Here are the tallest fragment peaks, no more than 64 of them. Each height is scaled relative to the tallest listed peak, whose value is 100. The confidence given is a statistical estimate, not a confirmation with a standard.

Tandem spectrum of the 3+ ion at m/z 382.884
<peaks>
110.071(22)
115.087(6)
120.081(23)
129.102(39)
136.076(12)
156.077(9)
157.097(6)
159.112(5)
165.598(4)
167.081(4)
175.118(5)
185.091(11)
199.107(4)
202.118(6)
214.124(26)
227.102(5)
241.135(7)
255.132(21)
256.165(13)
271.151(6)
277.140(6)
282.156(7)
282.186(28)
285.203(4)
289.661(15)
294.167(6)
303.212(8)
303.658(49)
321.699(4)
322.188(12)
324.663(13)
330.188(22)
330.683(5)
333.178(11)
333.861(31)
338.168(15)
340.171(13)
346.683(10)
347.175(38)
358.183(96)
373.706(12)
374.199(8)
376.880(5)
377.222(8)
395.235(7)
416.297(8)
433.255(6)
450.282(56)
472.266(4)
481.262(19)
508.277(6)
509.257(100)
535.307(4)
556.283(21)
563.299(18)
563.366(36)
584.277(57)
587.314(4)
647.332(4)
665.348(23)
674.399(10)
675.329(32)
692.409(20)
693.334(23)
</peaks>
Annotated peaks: 322.188 (y2 +RF) | 450.282 (y3 +K) | 563.366 (y4 +I) | 282.186 (y4 2+) | 692.409 (y5 +E) | 395.235 (y6 2+ +P) | 271.151 (b3 +RGG) | 358.183 (b4 +S) | 584.277 (b6 +PE) | 433.255 (y3-NH3) | 674.399 (y5-H2O) | 340.171 (b4-H2O) | 330.188 (a4) | 556.283 (a6) | 376.880 (p-H2O 3+) | 120.081 (imm F)
Candidate sequences:
  RGGSPEIKRF: 99%
Modifications: none; Backbone bonds with an ion: 6 of 9; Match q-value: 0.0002; Protein match: Microtubule-associated serine/threonine-protein kinase 1 (MAST1, Q9Y2H9); Protein positions: 767-776; Measured neutral mass: 1145.630 Da; Residues the ladder does not order: R1-G3, R9-F10

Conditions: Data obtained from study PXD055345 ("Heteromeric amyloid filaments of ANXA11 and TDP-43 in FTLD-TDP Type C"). Taxonomy: Homo sapiens. Digest: chymotrypsin. Mass spectrometer Q Exactive Plus, fragmentation HCD.